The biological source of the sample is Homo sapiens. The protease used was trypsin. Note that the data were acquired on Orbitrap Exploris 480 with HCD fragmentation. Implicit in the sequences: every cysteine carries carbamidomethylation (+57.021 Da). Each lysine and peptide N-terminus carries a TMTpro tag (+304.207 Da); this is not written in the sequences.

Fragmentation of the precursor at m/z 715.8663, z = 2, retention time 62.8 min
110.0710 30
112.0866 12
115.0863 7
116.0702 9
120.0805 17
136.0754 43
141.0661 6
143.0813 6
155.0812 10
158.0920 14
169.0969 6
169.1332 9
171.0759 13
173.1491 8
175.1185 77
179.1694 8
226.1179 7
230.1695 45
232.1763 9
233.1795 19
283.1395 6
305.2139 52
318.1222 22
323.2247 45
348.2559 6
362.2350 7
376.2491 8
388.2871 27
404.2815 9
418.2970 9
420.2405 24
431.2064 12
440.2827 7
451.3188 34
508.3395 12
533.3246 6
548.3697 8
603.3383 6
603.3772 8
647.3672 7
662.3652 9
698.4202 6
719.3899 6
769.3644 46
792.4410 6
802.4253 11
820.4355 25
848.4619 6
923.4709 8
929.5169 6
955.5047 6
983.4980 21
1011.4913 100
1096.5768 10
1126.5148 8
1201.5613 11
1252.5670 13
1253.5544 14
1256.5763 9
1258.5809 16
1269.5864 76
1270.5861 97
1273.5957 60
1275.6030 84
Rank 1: DLEGTYLCR - 99%
Molecular formula: C55[13C]7H100N14[15N]2O20S; Theoretical neutral mass: 1429.7196 Da; Mass error: -1.1 ppm; Explained intensity: 38%; Protein's organism: Homo sapiens; Precursor neutral mass: 1429.718 Da; Order not shown by the fragments: none
Ion assignments: [(1011.4913, "y8"), (175.1185, "y1"), (305.2139, "intact tag"), (769.3644, "y6"), (136.0754, "immonium Y"), (820.4355, "b5"), (420.2405, "b1"), (318.1222, "y2-NH3"), (983.4980, "b6"), (158.0920, "y1-NH3"), (112.0866, "immonium R-NH3"), (431.2064, "y3-NH3"), (802.4253, "b5-H2O"), (1096.5768, "b7"), (662.3652, "b3"), (533.3246, "b2"), (719.3899, "b4"), (792.4410, "a5"), (955.5047, "a6")]